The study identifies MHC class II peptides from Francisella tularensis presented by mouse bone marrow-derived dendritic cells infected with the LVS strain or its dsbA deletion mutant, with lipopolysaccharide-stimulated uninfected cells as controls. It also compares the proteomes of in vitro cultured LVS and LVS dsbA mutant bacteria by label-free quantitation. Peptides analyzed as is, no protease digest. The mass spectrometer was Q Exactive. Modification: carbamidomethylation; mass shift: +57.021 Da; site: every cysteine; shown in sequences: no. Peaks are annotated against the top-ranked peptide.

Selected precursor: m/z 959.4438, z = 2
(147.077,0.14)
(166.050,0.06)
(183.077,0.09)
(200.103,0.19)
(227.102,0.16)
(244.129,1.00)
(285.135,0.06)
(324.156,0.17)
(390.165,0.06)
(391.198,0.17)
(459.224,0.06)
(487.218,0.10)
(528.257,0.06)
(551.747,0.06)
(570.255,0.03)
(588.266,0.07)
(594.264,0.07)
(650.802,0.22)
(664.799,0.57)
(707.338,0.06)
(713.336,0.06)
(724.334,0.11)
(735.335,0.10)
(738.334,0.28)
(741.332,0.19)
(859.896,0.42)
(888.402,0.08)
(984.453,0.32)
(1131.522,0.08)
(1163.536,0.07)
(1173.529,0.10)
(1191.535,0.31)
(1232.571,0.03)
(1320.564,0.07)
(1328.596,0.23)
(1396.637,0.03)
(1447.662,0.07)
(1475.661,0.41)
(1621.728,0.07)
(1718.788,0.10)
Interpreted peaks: y2 at 244.129, y16^2 at 859.896, y10 at 984.453, b2 at 200.103, internal-PPE at 324.156, y3 at 391.198, y2-NH3 at 227.102, y1 at 147.077, internal-PPEY at 487.218, y16 at 1718.788, internal-PPEYTF at 735.335, b2-NH3 at 183.077, y11 at 1131.522, y15 at 1621.728, internal-PPEYT at 588.266, y4 at 528.257, internal-PEY at 390.165, internal-HF at 285.135, y12 at 1232.571
Best candidate: AQPPEYTFPSGSGAHFPQ [very strong, 98%]
Chemical formula: C88H120N22O27
Mass error: +1.9 ppm
Backbone bonds with an ion: 9 of 17
Protein: Phosphatidylinositol 4-kinase type 2-alpha (Pi4k2a, Q2TBE6)
Position in protein: 13-30
Protein's organism: Mus musculus
Residues whose order the peaks leave open: A1-Q2, P4-Y6, P9-A14